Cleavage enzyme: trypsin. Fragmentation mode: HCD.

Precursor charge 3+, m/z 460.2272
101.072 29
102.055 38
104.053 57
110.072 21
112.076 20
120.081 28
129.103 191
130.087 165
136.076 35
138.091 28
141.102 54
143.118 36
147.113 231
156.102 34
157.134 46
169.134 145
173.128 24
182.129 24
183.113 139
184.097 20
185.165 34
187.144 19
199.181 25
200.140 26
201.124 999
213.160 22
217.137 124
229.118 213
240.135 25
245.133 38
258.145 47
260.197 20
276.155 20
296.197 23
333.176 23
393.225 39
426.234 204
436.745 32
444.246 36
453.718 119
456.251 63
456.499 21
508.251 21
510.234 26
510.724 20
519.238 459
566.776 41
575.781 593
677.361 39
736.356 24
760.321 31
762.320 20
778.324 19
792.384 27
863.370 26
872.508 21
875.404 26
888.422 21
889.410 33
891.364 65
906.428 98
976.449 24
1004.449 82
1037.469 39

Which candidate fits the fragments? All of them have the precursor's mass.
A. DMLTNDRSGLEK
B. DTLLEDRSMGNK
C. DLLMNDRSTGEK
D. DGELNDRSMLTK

C - DLLMNDRSTGEK. The matched b and y ions number 2 for A, 1 for B, 11 for C and 1 for D.

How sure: confident
Assignments:
imm E: 102.055
imm M: 104.053
y1-H2O+: 129.103
y1-NH3+: 130.087
y1+: 147.113
a2+: 201.124
int. LM-CO: 217.137
b2+: 229.118
int. LM: 245.133
y2-H2O+: 258.145
y2+: 276.155
y3+: 333.176
y8++: 453.718
y9-H2O++: 510.234
y9-NH3++: 510.724
y9++: 519.238
y10-H2O++: 566.776
y10++: 575.781
y6+: 677.361
y7+: 792.384
y8-H2O+: 888.422
y8-NH3+: 889.410
y8+: 906.428
y9+: 1037.469